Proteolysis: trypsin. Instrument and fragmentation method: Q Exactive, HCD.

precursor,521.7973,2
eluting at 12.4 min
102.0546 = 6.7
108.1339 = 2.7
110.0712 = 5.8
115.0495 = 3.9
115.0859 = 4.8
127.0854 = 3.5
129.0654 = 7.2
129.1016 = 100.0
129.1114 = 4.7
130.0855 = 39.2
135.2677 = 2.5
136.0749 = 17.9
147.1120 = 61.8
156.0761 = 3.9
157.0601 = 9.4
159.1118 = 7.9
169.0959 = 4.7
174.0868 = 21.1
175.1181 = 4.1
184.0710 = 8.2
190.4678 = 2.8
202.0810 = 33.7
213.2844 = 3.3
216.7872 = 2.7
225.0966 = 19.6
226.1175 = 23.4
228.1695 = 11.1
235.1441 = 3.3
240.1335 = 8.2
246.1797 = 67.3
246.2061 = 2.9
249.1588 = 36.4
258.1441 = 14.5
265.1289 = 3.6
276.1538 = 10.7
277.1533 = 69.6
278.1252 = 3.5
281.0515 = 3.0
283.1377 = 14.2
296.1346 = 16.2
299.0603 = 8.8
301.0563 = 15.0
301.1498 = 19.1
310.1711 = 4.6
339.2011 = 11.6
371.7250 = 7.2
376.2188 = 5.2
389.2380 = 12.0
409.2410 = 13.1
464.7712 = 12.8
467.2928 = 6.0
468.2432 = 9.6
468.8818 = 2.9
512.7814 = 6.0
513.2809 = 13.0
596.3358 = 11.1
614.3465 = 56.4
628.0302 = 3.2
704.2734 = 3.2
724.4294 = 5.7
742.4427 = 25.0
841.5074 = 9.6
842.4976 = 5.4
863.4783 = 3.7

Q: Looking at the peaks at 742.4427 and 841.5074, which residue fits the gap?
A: Gap: 99.0647 | Match: valine (V) | Residue mass: 99.0684

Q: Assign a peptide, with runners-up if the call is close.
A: NSVKPQLEK [99%]

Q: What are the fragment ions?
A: 102.0546 [E immonium], 129.1016 [y1-H2O], 130.0855 [y1-NH3], 147.1120 [y1], 174.0868 [a2], 184.0710 [b2-H2O], 202.0810 [b2], 258.1441 [y2-H2O], 276.1538 [y2], 283.1377 [b3-H2O], 301.1498 [b3], 339.2011 [int(PQL)], 371.7250 [y6++], 389.2380 [y3], 464.7712 [y8++], 467.2928 [int(KPQL)], 468.2432 [int(PQLE)], 513.2809 [parent-NH3++], 596.3358 [y5-H2O], 614.3465 [y5], 724.4294 [y6-H2O], 742.4427 [y6], 841.5074 [y7]

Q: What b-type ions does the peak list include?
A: b2 and b3.